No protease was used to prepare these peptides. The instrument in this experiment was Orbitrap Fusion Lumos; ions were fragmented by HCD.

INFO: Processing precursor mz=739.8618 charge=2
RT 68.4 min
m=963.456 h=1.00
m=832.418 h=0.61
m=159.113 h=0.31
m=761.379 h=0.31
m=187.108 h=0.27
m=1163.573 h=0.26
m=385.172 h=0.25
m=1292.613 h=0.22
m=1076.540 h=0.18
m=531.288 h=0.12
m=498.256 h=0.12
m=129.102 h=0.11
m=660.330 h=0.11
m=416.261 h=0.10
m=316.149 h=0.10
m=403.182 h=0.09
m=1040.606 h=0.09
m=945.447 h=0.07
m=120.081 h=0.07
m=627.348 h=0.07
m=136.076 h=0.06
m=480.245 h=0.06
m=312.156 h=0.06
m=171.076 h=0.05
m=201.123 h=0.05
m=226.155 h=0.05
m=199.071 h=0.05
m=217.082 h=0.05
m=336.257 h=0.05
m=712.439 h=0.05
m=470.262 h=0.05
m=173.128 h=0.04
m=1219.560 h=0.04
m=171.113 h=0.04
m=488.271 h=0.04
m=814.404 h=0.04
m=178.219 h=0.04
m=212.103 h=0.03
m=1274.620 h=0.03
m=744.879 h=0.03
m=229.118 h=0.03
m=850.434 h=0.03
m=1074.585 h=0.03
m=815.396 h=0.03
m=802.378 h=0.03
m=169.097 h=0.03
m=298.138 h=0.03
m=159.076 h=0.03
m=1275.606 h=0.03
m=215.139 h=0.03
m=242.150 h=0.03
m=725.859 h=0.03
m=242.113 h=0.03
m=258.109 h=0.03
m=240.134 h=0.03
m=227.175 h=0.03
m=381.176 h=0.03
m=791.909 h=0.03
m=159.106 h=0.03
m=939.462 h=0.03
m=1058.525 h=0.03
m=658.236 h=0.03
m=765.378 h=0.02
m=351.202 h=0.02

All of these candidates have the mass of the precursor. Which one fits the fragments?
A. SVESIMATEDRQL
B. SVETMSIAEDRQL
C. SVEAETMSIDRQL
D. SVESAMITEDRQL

Option: A; peptide: SVESIMATEDRQL. Matching b and y ions: 13 for A, 8 for B, 7 for C and 11 for D.

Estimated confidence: secure
Fragment assignments:
159.113: a2
169.097: b2-18
173.128: int(SI-28)
187.108: b2
199.071: int(ES-18)
201.123: int(SI)
217.082: int(ES)
229.118: int(VE)
242.150: y2-18
298.138: b3-18
316.149: b3
385.172: b4-18
403.182: b4
416.261: y3
498.256: b5-18
531.288: y4
660.330: y5
761.379: y6
814.404: y7-18
815.396: y7-17
832.418: y7
945.447: y8-18
963.456: y8
1058.525: y9-18
1076.540: y9
1163.573: y10
1219.560: b11
1292.613: y11